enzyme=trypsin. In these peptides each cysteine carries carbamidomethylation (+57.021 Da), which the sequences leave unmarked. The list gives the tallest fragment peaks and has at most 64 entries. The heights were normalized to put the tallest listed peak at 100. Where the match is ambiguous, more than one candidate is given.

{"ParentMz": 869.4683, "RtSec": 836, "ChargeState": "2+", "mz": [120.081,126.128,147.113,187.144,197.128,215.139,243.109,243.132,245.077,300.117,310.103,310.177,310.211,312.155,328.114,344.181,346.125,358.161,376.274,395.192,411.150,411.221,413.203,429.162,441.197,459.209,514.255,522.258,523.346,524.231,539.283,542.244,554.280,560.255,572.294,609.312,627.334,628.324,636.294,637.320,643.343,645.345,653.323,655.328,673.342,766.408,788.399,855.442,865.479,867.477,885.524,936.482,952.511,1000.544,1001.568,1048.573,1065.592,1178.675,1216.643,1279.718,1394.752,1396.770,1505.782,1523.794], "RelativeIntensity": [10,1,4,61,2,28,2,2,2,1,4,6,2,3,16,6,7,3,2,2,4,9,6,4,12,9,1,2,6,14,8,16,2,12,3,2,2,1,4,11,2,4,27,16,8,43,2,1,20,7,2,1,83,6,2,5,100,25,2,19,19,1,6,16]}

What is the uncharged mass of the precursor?
1736.922 Da, i.e. (m/z − 1.00728) × 2.

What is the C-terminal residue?
Lysine [K].

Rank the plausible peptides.
TIEDTILSVLNQTYK
Confidence in the match: almost certain, 99%

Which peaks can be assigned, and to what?
147.113 y1, 187.144 a2, 197.128 b2-18, 215.139 b2, 243.109 int. NQ, 243.132 int. IE, 245.077 int. ED, 310.177 y2, 328.114 int. EDT-18, 344.181 b3, 346.125 int. EDT, 358.161 int. IED, 411.221 y3, 441.197 b4-18, 459.209 b4, 522.258 y4-17, 539.283 y4, 542.244 b5-18, 560.255 b5, 636.294 y5-17, 645.345 a6, 653.323 y5, 655.328 b6-18, 673.342 b6, 766.408 y6, 855.442 b8-18, 865.479 y7, 952.511 y8, 1048.573 y9-17, 1065.592 y9, 1178.675 y10, 1279.718 y11, 1394.752 y12, 1505.782 y13-18, 1523.794 y13

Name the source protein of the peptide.
Glycosyltransferase (HP0102, A0A0S2Q0V3, Helicobacter pylori), residues 16 to 30 (shared; other genes: 9).

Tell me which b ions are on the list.
b2, b3, b4, b5 and b6.

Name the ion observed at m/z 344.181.
At m/z 344.181 the ion is b3, which denotes the first 3 residues (TIE), charge 1+.